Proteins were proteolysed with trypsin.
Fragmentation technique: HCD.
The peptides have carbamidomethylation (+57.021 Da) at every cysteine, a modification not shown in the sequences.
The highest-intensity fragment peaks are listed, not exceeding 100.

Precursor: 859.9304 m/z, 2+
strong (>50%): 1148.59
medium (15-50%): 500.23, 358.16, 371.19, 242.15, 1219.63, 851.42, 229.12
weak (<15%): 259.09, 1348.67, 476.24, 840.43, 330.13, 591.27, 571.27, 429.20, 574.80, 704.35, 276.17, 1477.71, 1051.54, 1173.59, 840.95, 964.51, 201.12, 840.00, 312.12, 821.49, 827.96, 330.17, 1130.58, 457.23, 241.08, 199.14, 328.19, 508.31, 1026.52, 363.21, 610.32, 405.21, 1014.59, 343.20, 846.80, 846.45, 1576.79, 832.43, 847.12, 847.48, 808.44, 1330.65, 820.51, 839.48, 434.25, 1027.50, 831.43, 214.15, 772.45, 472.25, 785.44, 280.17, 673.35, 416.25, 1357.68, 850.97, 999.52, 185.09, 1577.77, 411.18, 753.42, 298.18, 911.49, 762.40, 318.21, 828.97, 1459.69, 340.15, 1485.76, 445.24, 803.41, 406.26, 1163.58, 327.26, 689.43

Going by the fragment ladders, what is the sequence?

Neutral mass 1717.846 Da (precursor m/z 859.9304, 2+).

Starting from water plus a proton (19.018), the y series reads from the C-terminus:
y2 276.17: +257.15 = a gap that fits E + K, or R + T (order open)
y3 405.21: +129.04 = E
y4 476.24: +71.03 = A
y5 591.27: +115.03 = D
y6 704.35: +113.08 = L/I
y7 851.42: +147.07 = F
y8 964.51: +113.09 = L/I
y9 1051.54: +87.03 = S
y10 1148.59: +97.05 = P
y11 1219.63: +71.04 = A
y12 1348.67: +129.04 = E
y13 1477.71: +129.04 = E
y14 1576.79: +99.08 = V
Whole peptide (MH+) minus the last y ion: 142.06 = a mass that would fit A + A

The b-ion series, read from the N-terminus, with a start of 1.007 (one proton):
b2 242.15: +241.14 = a gap that fits L/I + Q (order open)
b3 371.19: +129.04 = E
b4 500.23: +129.04 = E
b5 571.27: +71.04 = A

Together the steps give [142.06 Da]VEEAPSLFLDAE[257.15 Da], with each open stretch written as its mass. L is written for L/I.

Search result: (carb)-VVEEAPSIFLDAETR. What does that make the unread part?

The gap of 142.06 is (carb)-V, calculated 142.074.
The gap of 257.15 is TR, calculated 257.149.
Total: 1717.852 Da calculated, 1717.846 Da from the precursor.

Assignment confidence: 0.99
Peak annotations: 185.09 is int. PS; 201.12 is int. SI; 214.15 is a2; 229.12 is int. VE; 241.08 is int. EE-H2O; 242.15 is b2; 259.09 is int. EE; 276.17 is y2; 280.17 is int. PSI-H2O; 298.18 is int. PSI; 312.12 is int. EEA-H2O; 330.13 is int. EEA; 340.15 is int. VEE-H2O; 343.20 is a3; 358.16 is int. VEE; 371.19 is b3; 405.21 is y3; 429.20 is int. VEEA; 445.24 is int. PSIF; 476.24 is y4; 500.23 is b4; 571.27 is b5; 574.80 is y10^2; 591.27 is y5; 610.32 is y11^2; 673.35 is int. PSIFLD; 704.35 is y6; 851.42 is y7; 964.51 is y8; 1051.54 is y9; 1130.58 is y10-H2O; 1148.59 is y10; 1219.63 is y11; 1348.67 is y12; 1459.69 is y13-H2O; 1477.71 is y13; 1576.79 is y14